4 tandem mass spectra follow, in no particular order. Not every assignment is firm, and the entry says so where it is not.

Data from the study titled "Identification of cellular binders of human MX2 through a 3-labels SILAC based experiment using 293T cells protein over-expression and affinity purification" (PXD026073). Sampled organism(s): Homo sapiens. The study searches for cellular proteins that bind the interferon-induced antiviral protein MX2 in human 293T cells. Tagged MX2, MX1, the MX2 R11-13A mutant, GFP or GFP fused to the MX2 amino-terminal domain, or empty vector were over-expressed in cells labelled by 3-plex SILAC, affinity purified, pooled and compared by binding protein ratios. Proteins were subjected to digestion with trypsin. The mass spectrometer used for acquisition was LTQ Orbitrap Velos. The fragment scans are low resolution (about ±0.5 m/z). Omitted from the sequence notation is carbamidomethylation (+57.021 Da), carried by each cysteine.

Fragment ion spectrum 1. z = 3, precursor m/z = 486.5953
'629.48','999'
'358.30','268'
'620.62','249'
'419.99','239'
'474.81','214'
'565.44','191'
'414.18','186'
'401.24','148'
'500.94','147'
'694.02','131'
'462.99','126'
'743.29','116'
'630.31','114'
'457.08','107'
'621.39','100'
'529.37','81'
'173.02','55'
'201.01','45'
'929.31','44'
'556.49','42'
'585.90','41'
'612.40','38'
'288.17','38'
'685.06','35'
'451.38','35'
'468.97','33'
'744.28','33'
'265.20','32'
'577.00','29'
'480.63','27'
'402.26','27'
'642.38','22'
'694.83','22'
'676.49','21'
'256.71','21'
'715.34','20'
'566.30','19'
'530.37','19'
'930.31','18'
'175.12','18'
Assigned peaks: 175.12 (y1) | 288.17 (y2) | 401.24 (y3) | 529.37 (y4) | 265.20 (y4 2+) | 715.34 (y6) | 358.30 (y6 2+) | 500.94 (y8 2+) | 565.44 (y9 2+) | 629.48 (y10 2+) | 419.99 (y10 3+) | 694.02 (y11 2+) | 462.99 (y11 3+) | 201.01 (b2) | 743.29 (b6) | 929.31 (b8) | 585.90 (b10 2+) | 642.38 (b11 2+) | 173.02 (a2) | 480.63 (parent-H2O 3+) | 402.26 (y3 isotope) | 530.37 (y4 isotope) | 744.28 (b6 isotope) | 930.31 (b8 isotope)
Putative peptide: AEQEREGEKLIR
Chance of being right: 99%
Elemental formula: C60H104N20O22 | Explained intensity: 70%

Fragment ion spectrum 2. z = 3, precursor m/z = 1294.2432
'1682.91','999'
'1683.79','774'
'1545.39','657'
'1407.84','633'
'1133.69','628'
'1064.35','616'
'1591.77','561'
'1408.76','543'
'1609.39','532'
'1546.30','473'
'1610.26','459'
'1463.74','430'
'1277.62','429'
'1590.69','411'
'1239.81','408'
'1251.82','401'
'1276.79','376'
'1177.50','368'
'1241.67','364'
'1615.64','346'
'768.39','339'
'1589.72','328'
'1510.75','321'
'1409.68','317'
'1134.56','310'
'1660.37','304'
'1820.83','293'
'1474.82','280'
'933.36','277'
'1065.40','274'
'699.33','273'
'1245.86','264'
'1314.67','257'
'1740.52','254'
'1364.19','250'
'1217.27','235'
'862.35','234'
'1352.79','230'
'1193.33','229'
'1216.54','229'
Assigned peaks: 699.33 (y6) | 862.35 (y7) | 933.36 (y8) | 1064.35 (y9) | 1177.50 (y10) | 1314.67 (y11) | 1589.72 (y13) | 1133.69 (y19 2+) | 1241.67 (y21 2+) | 1276.79 (y22 2+) | 1364.19 (y24 2+) | 1407.84 (y25 2+) | 1545.39 (y27 2+) | 1609.39 (y29 2+) | 1682.91 (y30 2+) | 1740.52 (y31 2+) | 1251.82 (y33 3+) | 1615.64 (b15) | 1352.79 (b24 2+) | 1474.82 (b26 2+) | 1591.77 (b28 2+) | 1660.37 (b29 2+) | 1216.54 (b32 3+ or y32-H2O 3+) | 1065.40 (y9 isotope)
Putative peptide: KSWDFGAFQSSSATDSSMEEIFQHLMAYHQEASK
Chance of being right: 99%
Elemental formula: C170H246N44O57S2 | Explained intensity: 61%

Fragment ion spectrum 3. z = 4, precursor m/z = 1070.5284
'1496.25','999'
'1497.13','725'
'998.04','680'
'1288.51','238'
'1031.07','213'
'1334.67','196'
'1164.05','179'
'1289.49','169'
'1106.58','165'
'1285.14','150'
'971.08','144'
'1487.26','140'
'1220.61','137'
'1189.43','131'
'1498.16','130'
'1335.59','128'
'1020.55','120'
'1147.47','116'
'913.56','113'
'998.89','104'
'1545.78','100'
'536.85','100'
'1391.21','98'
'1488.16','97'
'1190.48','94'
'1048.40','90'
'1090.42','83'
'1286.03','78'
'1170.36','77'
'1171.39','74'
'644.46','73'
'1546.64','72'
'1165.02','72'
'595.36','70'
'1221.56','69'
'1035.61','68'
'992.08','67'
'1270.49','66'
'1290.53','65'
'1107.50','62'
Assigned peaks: 1288.51 (y11) | 1545.78 (y26 2+) | 1189.43 (b11) | 595.36 (b11 2+) | 1496.25 (b26 2+) | 998.04 (b26 3+) | 1487.26 (b26-H2O 2+) | 1090.42 (a10) | 1031.07 (y26 3+ or b9) | 1048.40 (b19-H2O 2+ or y27-H2O 3+) | 1190.48 (b11 isotope) | 1289.49 (y11 isotope)
Putative peptide: HLQVFGMFASAYMLVVM[Oxidation]TADRYIAVCHPLKTLQQPAR
Chance of being right: 20%
Next best: HLQVFGMFASAYM[Oxidation]LVVMTADRYIAVCHPLKTLQQPAR - 20%

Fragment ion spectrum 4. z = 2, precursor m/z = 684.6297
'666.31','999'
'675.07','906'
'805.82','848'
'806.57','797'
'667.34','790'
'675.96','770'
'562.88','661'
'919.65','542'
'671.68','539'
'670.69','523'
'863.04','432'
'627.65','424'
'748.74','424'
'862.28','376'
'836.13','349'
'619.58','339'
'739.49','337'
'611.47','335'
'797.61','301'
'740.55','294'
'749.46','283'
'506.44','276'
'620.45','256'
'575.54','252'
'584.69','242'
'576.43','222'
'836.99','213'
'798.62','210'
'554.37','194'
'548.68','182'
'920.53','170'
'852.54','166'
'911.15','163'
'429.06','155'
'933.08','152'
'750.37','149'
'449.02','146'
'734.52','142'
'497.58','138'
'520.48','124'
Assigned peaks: nothing assigned
Putative peptide: not identified